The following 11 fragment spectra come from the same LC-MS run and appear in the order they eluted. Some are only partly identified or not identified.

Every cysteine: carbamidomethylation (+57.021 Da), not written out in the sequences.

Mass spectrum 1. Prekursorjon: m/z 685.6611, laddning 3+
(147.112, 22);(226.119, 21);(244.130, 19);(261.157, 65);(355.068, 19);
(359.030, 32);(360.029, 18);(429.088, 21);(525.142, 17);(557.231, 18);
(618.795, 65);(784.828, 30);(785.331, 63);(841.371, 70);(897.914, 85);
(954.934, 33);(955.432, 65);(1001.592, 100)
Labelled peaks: 897.914: b15²⁺, 841.371: b14²⁺, 955.432: b16²⁺ M+1, 261.157: y2, 954.934: b16²⁺, 784.828: b13²⁺, 147.112: y1, 244.130: y2-NH3
Best match: RPQ(deam)GSTCRDHENELLNK (prob. 0.45); or RPQGSTCRDHEN(deam)ELLNK (prob. 0.35); or anything else (prob. 0.20)

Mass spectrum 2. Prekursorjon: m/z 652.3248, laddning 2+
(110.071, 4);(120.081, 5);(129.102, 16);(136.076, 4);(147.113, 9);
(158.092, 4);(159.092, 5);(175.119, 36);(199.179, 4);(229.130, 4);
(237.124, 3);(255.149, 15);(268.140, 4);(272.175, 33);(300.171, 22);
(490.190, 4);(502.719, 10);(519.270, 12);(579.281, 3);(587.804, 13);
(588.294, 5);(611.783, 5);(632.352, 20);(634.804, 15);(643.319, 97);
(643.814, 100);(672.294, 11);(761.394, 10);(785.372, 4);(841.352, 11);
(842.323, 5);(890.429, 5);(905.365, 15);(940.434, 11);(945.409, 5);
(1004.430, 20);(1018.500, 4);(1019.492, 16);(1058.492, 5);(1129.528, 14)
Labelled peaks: 643.814: precursor-NH3²⁺, 643.319: precursor-H2O²⁺, 175.119: y1, 632.352: y5, 1129.528: b9, 519.270: y4, 672.294: b5, 761.394: y6, 1058.492: b8, 588.294: y9²⁺, 945.409: b7, 229.130: y2-NH3, 268.140: b2-NH3, 158.092: y1-NH3, 785.372: b6
Best match: QRQ(deam)EELCLAR (prob. 0.70); or Q(deam)RQEELCLAR (prob. 0.25)
Protein's organism: Homo sapiens

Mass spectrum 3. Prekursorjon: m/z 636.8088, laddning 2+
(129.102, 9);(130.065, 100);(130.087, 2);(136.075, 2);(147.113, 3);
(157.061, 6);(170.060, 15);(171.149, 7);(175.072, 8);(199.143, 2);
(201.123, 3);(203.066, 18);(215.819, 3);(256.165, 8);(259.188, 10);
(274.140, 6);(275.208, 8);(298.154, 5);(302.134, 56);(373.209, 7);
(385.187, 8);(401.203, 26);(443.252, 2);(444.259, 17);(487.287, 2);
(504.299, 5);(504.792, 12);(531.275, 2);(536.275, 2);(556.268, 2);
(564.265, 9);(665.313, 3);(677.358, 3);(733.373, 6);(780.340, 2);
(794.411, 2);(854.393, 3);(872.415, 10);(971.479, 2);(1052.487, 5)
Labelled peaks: 203.066: b2, 872.415: y7, 129.102: y1-H2O, 175.072: a2, 147.113: y1, 130.087: y1-NH3, 971.479: y8
Best match: DSPVLHVCESK via the M+2 peak (prob. 0.50); or WNGEKM(ox)SYLK via the M+1 peak (prob. 0.10); or anything else (prob. 0.40)

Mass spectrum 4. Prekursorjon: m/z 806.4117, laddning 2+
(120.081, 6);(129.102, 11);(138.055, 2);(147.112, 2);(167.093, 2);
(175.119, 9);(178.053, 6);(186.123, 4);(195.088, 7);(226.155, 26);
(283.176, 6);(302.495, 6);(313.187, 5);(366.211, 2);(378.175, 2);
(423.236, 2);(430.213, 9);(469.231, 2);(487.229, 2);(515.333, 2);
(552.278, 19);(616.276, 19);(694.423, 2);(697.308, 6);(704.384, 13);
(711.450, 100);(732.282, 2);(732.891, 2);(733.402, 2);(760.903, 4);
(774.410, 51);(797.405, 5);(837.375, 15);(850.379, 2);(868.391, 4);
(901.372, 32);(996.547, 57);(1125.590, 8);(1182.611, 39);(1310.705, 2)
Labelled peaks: 711.450: y6, 996.547: y9, 774.410: precursor-CH4SO²⁺, 1182.611: y11, 901.372: b9, 226.155: int PK, 616.276: b6, 552.278: b6-CH4SO, 837.375: b9-CH4SO, 704.384: y13²⁺, 430.213: b4, 175.119: y1, 1125.590: y10, 283.176: int GPK, 797.405: precursor-H2O²⁺, 186.123: int KG, 1310.705: y12, 366.211: b4-CH4SO, 487.229: b5, 423.236: b5-CH4SO, 694.423: y6-NH3, 515.333: y4, 732.891: y14²⁺
Best match: M(ox)GPKGEP(ox)GDPVNLLR (prob. 0.70); or anything else (prob. 0.30)

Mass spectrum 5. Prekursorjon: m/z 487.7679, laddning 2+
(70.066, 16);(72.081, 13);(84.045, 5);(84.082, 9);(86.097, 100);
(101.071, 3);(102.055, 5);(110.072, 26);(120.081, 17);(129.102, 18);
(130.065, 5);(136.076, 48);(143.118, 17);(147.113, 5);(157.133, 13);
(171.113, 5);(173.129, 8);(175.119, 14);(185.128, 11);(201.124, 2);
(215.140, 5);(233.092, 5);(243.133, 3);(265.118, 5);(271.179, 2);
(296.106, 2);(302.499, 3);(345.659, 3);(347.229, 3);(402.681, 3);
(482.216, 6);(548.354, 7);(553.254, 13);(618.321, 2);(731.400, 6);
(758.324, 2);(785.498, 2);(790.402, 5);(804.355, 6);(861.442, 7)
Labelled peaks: 86.097: L/I immonium, 129.102: y1-H2O, 157.133: a2, 185.128: b2, 84.082: K-NH3 immonium, 861.442: y7, 84.045: Q-NH3 immonium, 147.113: y1, 790.402: y6, 101.071: Q immonium, 347.229: y3
Best match: IAQ(deam)WQSLK (prob. 0.35); or IAQWQ(deam)SLK (prob. 0.20); or anything else (prob. 0.45)

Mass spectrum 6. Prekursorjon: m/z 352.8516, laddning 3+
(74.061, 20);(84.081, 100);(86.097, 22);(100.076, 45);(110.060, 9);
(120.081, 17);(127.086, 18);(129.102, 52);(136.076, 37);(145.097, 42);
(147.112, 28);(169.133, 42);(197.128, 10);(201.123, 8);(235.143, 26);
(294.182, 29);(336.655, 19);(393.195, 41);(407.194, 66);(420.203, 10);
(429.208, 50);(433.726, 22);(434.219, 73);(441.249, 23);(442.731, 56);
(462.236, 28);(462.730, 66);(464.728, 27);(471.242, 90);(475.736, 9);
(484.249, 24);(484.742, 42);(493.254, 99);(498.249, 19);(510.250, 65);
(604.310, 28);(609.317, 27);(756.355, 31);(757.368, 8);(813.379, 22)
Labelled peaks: 84.081: K-NH3 immonium, 407.194: b7²⁺, 510.250: b4, 129.102: y1-H2O, 756.355: b6, 147.112: y1, 609.317: b5, 813.379: b7, 74.061: y1²⁺, 120.081: F immonium
Best match: FHRS(-h2o)VM(ox)GPK (prob. 0.80); or anything else (prob. 0.20)

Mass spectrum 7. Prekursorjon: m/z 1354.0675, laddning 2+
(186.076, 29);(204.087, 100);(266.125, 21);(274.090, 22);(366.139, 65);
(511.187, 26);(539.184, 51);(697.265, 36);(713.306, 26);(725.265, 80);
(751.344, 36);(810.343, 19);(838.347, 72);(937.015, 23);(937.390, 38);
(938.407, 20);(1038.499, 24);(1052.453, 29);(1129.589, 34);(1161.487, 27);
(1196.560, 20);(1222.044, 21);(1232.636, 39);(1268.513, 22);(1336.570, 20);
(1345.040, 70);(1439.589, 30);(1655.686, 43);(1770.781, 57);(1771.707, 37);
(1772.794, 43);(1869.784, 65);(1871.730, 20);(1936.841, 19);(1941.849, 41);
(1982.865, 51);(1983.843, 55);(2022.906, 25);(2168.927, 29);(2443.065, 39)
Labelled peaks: no ion series assigned
Best match: none found

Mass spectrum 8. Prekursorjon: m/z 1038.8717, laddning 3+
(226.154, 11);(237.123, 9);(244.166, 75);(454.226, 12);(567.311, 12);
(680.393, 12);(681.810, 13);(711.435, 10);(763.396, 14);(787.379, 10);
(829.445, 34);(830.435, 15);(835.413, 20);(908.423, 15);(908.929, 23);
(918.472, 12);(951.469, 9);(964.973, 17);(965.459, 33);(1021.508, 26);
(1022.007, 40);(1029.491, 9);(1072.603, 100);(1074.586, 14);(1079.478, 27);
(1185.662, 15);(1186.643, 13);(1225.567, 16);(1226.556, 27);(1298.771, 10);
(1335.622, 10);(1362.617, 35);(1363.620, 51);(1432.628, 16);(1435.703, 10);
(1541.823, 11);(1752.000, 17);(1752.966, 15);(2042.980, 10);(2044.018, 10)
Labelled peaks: 1072.603: y9, 244.166: y2, 1363.620: b11, 1022.007: b17²⁺, 965.459: b16²⁺, 1226.556: b10, 1079.478: b9, 908.929: b15²⁺, 835.413: b7, 1752.000: y15, 763.396: y6, 454.226: int PLNE, 567.311: int PLNEL, 680.393: int PLNELI, 226.154: y2-H2O, 2042.980: b17, 1298.771: y11, 787.379: b13²⁺, 1335.622: a11
Best match: FRVVSMDEN(deam)FHPLNELIPLVYIQDPK (prob. 0.85); or anything else (prob. 0.15)
Matched intensity: 61% | Protein's organism: Homo sapiens

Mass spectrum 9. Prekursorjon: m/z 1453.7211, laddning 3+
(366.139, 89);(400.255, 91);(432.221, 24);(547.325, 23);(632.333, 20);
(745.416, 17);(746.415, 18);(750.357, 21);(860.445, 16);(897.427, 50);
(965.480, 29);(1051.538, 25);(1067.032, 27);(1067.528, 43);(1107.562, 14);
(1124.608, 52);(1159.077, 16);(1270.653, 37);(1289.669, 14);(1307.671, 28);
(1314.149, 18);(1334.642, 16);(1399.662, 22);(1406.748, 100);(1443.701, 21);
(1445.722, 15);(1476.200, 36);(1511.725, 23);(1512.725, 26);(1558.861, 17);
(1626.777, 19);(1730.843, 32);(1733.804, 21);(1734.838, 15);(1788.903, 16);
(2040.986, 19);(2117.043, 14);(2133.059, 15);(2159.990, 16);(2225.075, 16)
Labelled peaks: 1406.748: b12, 400.255: y4, 897.427: b7, 1067.528: y20²⁺ M+1, 1476.200: y27²⁺, 1730.843: y32²⁺, 965.480: y9, 1307.671: b11, 1067.032: y20²⁺, 1512.725: y14 M+1, 432.221: int GFVQ, 547.325: y5, 1511.725: y14, 1443.701: b26-NH3²⁺, 750.357: b6, 2040.986: b17, 2225.075: b19, 1159.077: y22²⁺, 1334.642: y36³⁺, 2133.059: y20, 1107.562: b9, 1289.669: b11-H2O
Best match: LLEPHCFPLSLVPTEFCPSPPALKDGFVQDEGTMFPVGK via the M+2 peak (prob. 0.90)
Matched intensity: 60% | Protein's organism: Homo sapiens

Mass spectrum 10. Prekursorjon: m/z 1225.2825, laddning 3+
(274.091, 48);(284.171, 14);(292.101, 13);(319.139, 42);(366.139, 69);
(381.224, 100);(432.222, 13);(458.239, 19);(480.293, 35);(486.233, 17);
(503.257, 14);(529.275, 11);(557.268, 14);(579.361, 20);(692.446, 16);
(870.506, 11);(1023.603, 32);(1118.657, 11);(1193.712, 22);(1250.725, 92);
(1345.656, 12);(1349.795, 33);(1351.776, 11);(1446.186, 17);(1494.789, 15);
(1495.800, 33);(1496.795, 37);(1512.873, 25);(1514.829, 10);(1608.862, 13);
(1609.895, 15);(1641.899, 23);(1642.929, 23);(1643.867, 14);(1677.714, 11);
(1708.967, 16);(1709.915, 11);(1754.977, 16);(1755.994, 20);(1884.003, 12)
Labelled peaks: 381.224: y3, 1250.725: y12, 319.139: b3, 480.293: y4, 1349.795: y13, 1023.603: y9, 1512.873: y14, 1641.899: y15, 1193.712: y11, 1755.994: y16 M+1, 579.361: y5, 486.233: b5-NH3, 692.446: y6, 1754.977: y16, 503.257: b5, 557.268: b6-NH3, 284.171: y2, 432.222: b4, 1884.003: y17, 1118.657: y10-H2O
Best match: GNFLAANDQELDCDILQ(deam)LEYVGGISMLIVVPHK via the M+1 peak (prob. 0.50); or GNFLAANDQ(deam)ELDCDILQLEYVGGISMLIVVPHK via the M+1 peak (prob. 0.40); or anything else (prob. 0.10)
Protein's organism: Homo sapiens

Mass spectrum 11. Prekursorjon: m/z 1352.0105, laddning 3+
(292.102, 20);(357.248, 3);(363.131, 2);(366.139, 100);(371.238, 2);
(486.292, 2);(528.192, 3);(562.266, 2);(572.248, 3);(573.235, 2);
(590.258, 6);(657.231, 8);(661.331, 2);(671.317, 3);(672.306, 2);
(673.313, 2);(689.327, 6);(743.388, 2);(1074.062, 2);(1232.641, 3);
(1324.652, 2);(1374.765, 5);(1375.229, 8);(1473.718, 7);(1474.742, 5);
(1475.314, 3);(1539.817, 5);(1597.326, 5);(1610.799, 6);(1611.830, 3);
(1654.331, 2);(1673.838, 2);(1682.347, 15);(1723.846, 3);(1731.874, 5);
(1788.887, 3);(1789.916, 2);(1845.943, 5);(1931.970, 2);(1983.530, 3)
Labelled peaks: 1375.229: b27²⁺, 689.327: b7, 590.258: b6, 1474.742: y14, 1845.943: y36²⁺, 1597.326: y30²⁺, 1539.817: y29²⁺, 357.248: y3, 572.248: b6-H2O, 1232.641: y23²⁺, 1475.314: y28²⁺, 1611.830: y15, 671.317: b7-H2O, 1723.846: y33-NH3²⁺, 1983.530: y38²⁺, 1654.331: y31²⁺, 673.313: b7-NH3 M+1, 1673.838: y32-H2O²⁺, 743.388: y7, 573.235: b6-NH3, 1074.062: y20²⁺, 363.131: b3, 562.266: a6, 672.306: b7-NH3, 486.292: y4, 661.331: a7
Best match: SM(ox)QGGLVGNDETVALTAFVTIALHHGLAVFQ(deam)DEGAEPLK via the M+1 peak (prob. 0.85); or anything else (prob. 0.15)
Matched intensity: 32%

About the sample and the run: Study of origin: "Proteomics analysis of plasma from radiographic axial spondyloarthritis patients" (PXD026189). The sample is from Homo sapiens. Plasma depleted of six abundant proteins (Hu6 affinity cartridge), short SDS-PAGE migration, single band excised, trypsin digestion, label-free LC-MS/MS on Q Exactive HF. Proteins were subjected to digestion with trypsin. Acquired on Q Exactive HF.